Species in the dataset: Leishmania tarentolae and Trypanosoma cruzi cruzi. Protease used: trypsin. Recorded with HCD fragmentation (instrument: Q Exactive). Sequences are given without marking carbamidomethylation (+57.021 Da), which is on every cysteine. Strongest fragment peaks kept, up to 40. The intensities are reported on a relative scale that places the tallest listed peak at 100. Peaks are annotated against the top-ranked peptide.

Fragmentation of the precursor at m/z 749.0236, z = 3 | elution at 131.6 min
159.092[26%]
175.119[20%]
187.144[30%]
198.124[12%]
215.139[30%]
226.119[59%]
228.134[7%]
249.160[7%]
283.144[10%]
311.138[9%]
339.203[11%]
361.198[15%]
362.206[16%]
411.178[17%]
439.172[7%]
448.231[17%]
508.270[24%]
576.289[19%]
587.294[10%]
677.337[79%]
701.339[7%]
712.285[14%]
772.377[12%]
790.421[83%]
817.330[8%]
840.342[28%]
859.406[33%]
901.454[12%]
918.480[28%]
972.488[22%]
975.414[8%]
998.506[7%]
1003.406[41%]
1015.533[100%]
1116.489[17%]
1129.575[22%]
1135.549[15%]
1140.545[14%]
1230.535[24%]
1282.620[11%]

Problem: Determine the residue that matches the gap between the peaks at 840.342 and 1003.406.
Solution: The difference is 163.064, which corresponds to tyrosine (Y), residue mass 163.063.

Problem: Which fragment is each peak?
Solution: [(159.092, "imm(W)"), (175.119, "y1"), (198.124, "int. PQ-CO"), (226.119, "int. PQ"), (228.134, "int. LN"), (339.203, "int. PQI"), (361.198, "y2"), (411.178, "b3"), (439.172, "int. HWD"), (448.231, "y3"), (508.270, "y8^2+"), (576.289, "y4"), (677.337, "y5"), (712.285, "b5"), (790.421, "y6"), (840.342, "b6"), (901.454, "y7-NH3"), (918.480, "y7"), (975.414, "a7"), (998.506, "y8-NH3"), (1003.406, "b7"), (1015.533, "y8"), (1116.489, "b8"), (1129.575, "y9"), (1230.535, "b9")]

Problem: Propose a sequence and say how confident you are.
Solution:
  WSHWDQYLNPQITQSWR - near certain
Probable second peptide in the scan: TLFYLSANPEWR/2 at m/z 748.88, with b2 215.139, b3 362.206, y4 587.294, y5 701.339, y6 772.377, y7 859.406, y8 972.488, y9 1135.549, y10 1282.620